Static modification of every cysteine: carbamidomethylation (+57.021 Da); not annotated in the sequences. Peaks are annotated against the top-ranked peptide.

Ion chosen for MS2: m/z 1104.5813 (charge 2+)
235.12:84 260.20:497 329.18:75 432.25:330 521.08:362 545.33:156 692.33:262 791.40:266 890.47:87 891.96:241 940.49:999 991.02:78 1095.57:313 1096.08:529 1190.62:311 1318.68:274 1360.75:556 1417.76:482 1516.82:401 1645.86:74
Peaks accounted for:
ion	m/z
y17(2+)	940.49
p-NH3(2+)	1096.08
y2	260.20
y13	1417.76
y14	1516.82
y4	432.25
p-H2O(2+)	1095.57
y11	1190.62
y12	1318.68
b7	791.40
b6	692.33
y16(2+)	891.96
y5	545.33
b8	890.47
internal-PH	235.12
y18(2+)	991.02
b3	329.18
y15	1645.86
Likeliest peptide: VQTPHEVVQSTTNELLGDLK, 99%
Elemental formula: C95H158N26O34 | Cleavages seen: 11 of 19 | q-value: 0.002

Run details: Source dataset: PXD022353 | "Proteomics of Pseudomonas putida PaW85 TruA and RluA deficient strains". The origin of the sample is Pseudomonas putida KT2440. The sample: strain: PaW85 (KT2440 isogenic); material: whole cells; genotype: wild type; medium: M9 glucose + casamino acids; time: mid-log phase. Digestion enzyme: trypsin. Instrument | LTQ Orbitrap XL.